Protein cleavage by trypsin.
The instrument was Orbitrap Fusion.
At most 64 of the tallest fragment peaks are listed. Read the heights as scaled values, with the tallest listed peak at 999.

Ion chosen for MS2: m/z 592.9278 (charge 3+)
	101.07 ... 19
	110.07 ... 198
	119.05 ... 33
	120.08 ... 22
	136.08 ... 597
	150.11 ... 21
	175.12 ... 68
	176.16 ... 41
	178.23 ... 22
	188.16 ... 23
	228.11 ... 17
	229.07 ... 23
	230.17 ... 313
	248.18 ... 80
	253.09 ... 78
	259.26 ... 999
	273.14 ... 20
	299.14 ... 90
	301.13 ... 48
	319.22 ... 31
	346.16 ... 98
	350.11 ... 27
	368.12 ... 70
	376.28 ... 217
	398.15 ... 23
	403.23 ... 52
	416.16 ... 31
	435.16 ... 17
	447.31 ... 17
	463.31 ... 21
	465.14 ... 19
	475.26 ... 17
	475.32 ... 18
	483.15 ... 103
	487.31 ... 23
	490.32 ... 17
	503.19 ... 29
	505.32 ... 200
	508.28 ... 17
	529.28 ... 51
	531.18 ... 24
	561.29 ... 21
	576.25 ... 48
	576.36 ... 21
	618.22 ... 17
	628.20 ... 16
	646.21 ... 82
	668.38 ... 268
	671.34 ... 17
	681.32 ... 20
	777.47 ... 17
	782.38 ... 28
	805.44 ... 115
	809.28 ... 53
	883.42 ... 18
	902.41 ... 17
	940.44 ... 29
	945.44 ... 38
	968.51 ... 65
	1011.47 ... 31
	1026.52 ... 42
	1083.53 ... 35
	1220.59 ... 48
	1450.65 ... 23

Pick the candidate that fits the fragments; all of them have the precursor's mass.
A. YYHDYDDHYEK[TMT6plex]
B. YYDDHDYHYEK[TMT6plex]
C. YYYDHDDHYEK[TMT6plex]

B fits best. Series b and y, matched ions: 6 for A, 10 for B and 6 for C.

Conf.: near certain
Peak annotations: 376.28 is y_1+, 505.32 is y_2+, 668.38 is y_3+, 805.44 is y_4+, 403.23 is y_4++, 968.51 is y_5+, 1083.53 is y_6+, 1220.59 is y_7+, 1450.65 is y_9+, 809.28 is b_6+, 487.31 is y_2-H2O+, 299.14 is a_2+, 253.09 is internal DH, 273.14 is internal YH-CO, 301.13 is internal YH, 368.12 is internal DDH, 416.16 is internal HDY, 483.15 is internal DDHD, 531.18 is internal YDDH, 110.07 is imm H, 136.08 is imm Y, 230.17 is tag ion